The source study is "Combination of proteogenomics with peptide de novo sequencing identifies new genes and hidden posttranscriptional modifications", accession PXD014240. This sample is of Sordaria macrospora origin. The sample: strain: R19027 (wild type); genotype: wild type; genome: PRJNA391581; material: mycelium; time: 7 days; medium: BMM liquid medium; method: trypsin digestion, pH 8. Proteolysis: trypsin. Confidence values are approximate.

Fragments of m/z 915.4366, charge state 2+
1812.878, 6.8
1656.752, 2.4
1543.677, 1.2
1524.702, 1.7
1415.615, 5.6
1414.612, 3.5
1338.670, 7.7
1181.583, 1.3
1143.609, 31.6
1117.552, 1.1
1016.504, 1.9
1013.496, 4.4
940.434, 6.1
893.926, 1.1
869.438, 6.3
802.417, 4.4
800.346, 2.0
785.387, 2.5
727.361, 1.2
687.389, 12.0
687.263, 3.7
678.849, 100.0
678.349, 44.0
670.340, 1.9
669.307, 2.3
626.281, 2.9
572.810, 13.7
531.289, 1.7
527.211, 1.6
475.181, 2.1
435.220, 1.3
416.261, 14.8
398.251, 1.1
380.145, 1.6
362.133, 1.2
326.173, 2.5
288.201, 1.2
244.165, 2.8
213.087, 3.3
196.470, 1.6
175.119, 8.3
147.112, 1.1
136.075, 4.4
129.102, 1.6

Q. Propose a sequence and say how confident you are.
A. [-17.0265]-QFTDPDLVEDRDQLR (confidence 99%)

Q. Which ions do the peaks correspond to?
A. 175.119 y(1); 213.087 internal DP; 288.201 y(2); 326.173 internal PDL; 398.251 y(3)-H2O; 416.261 y(3); 475.181 b(4); 531.289 y(4); 669.307 internal PDLVED; 678.349 y(11)++; 687.263 b(6); 687.389 y(5); 785.387 y(6)-NH3; 800.346 b(7); 802.417 y(6); 1013.496 y(8)-NH3; 1143.609 y(9); 1338.670 y(11)-NH3; 1414.612 b(12); 1415.615 b(12) isotope

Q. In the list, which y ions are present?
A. y1, y2, y3, y4, y5, y6, y9 and y11.

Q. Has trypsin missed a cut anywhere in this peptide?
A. 1, on the C-terminal side of R11.

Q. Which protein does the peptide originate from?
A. V-type proton ATPase subunit H (SMACR_04272, A0A8S9A232), residues 336 to 350.

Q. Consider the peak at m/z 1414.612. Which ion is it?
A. The peak at m/z 1414.612 is the ion b(12), which here means the first 12 residues (QFTDPDLVEDRD), charge 1+.